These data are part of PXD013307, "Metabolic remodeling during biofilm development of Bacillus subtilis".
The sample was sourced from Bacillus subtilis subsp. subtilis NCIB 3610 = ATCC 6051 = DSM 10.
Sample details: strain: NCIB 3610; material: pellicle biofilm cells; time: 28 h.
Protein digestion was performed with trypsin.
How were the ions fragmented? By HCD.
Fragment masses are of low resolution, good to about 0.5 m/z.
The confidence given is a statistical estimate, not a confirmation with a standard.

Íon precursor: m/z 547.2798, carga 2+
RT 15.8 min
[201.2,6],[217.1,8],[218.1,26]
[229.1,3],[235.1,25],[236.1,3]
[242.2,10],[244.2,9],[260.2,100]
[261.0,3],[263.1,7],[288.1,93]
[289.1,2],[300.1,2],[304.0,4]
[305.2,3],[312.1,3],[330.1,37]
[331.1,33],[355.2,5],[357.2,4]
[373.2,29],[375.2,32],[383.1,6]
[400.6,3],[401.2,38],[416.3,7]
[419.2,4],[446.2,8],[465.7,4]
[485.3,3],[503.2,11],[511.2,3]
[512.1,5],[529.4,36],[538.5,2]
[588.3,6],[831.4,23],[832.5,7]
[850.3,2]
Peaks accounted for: 244.2 [y(2) +PK] | 373.2 [y(3) +E] | 831.4 [y(8)] | 416.3 [y(8)(2+)] | 263.1 [b(2) +YV] | 850.3 [b(8)] | 355.2 [y(3)-H2O] | 235.1 [a(2)]
Top candidate: YVGSEGKEPK
Confidence in the match: high
Formula: C48H76N12O17
Monoisotopic mass: 1092.5451 Da
Explained intensity: 17%
Bonds covered: 3 of 9